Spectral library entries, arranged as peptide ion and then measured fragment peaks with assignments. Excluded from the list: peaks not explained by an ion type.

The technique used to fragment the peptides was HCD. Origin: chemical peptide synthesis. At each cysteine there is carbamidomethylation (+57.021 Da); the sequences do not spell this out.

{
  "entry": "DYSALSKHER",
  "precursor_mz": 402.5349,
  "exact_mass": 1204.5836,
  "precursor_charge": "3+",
  "mz": [110.071, 131.082, 136.076, 157.134, 158.092, 159.077, 173.129, 175.119, 185.129, 198.124, 201.123, 216.134, 221.114, 251.103, 261.087, 267.109, 272.160, 276.648, 279.098, 285.162, 304.162, 319.672, 328.677, 348.117, 376.215, 385.220, 420.739, 424.194, 441.220, 455.248, 464.255, 482.240, 552.288, 569.316, 638.338, 639.322, 656.347, 751.416, 752.409, 769.432, 840.469],
  "int": [69, 235, 619, 96, 22, 147, 23, 278, 25, 30, 26, 111, 73, 1000, 34, 59, 51, 21, 33, 43, 115, 21, 140, 17, 20, 118, 66, 93, 431, 17, 70, 20, 19, 182, 51, 71, 622, 18, 30, 185, 26],
  "ann": ["H immonium", "internal SA-CO", "Y immonium", "internal AL-CO", "y1-NH3", "internal SA", "internal LS-CO", "y1", "internal AL", "internal SK-H2O", "internal LS", "internal SK", "y3++", "a2", "b2-H2O", "internal HE", "internal SAL", "y4-NH3++", "b2", "y4++", "y2", "y5-H2O++", "y5++", "b3-H2O", "y6-H2O++", "y6++", "y7++", "y3-NH3", "y3", "y8-H2O++", "y8++", "internal SKHE", "y4-NH3", "y4", "y5-H2O", "y5-NH3", "y5", "y6-H2O", "y6-NH3", "y6", "y7"]
}
Certainty: 99%

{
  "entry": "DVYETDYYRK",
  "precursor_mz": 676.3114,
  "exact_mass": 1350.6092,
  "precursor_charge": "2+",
  "mz": [129.102, 130.087, 136.076, 147.113, 187.108, 215.103, 235.145, 263.140, 265.118, 286.188, 293.113, 303.214, 360.155, 376.151, 378.166, 394.161, 414.207, 423.212, 449.253, 466.278, 478.728, 483.235, 487.734, 507.210, 509.188, 560.260, 569.265, 612.315, 618.799, 629.341, 667.308, 727.344, 744.369, 827.405, 845.416, 956.449, 974.459, 1119.514, 1137.523],
  "int": [17, 14, 863, 23, 1000, 400, 29, 22, 249, 14, 302, 50, 14, 20, 139, 39, 29, 85, 12, 85, 78, 14, 66, 36, 36, 97, 424, 20, 39, 323, 25, 15, 223, 36, 644, 75, 450, 33, 422],
  "ann": ["y1-H2O", "y1-NH3", "Y immonium", "y1", "a2", "b2", "internal VY-CO", "internal VY", "internal YE-CO", "y2-NH3", "internal YE", "y2", "b3-H2O", "internal YET-H2O", "b3", "internal YET", "y6-H2O++", "y6++", "y3-NH3", "y3", "y7-H2O++", "internal YYR", "y7++", "b4", "internal YETD", "y8-H2O++", "y8++", "y4-NH3", "y9++", "y4", "p-H2O++", "y5-NH3", "y5", "y6-H2O", "y6", "y7-H2O", "y7", "y8-H2O", "y8"]
}
Certainty: 99%

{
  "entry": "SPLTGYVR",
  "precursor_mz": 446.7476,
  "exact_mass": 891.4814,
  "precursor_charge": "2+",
  "mz": [136.076, 157.097, 175.119, 183.149, 185.092, 187.144, 211.144, 215.139, 274.187, 280.166, 298.176, 312.192, 345.700, 354.706, 371.229, 381.213, 394.226, 399.224, 403.232, 437.247, 437.743, 494.272, 577.304, 595.319, 690.393, 708.404, 805.458],
  "int": [50, 276, 57, 66, 349, 52, 70, 61, 19, 65, 159, 20, 44, 33, 23, 54, 168, 100, 517, 41, 206, 541, 18, 1000, 32, 578, 24],
  "ann": ["Y immonium", "a2", "y1", "internal PL-CO", "b2", "internal LT-CO", "internal PL", "internal LT", "y2", "b3-H2O", "b3", "internal PLT", "y6-H2O++", "y6++", "a4", "b4-H2O", "y7-H2O++", "b4", "y7++", "y3", "p-H2O++", "y4", "y5-H2O", "y5", "y6-H2O", "y6", "y7"]
}
Certainty: 99%

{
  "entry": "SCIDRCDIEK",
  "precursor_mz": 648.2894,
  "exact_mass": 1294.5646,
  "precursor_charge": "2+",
  "mz": [102.054, 129.102, 130.085, 147.113, 220.073, 248.070, 258.145, 276.153, 389.235, 454.167, 604.761, 632.276, 639.285, 820.394, 907.339, 935.417, 1020.425, 1048.489, 1121.459, 1149.465],
  "int": [83, 495, 268, 485, 85, 342, 326, 186, 176, 109, 83, 73, 179, 91, 1000, 70, 418, 107, 140, 414],
  "ann": ["E immonium", "y1-H2O", "y1-NH3", "y1", "a2", "b2", "y2-H2O", "y2", "y3", "b7++", "y9++", "b5", "p-H2O++", "y6", "b7", "y7", "b8", "y8", "a9", "b9"]
}
Certainty: 99%

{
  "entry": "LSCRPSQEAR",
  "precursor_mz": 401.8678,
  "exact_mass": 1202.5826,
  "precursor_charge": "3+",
  "mz": [173.128, 175.119, 201.123, 246.155, 375.200, 395.865, 404.170, 422.227, 493.726, 502.240, 536.750, 537.247, 545.756, 687.340],
  "int": [52, 32, 30, 23, 14, 10, 19, 28, 14, 373, 49, 55, 1000, 41],
  "ann": ["a2", "y1", "b2", "y2", "y3", "p-H2O+++", "internal SCR", "y7++", "y8-NH3++", "y8++", "y9-H2O++", "y9-NH3++", "y9++", "y6"]
}
Certainty: 99%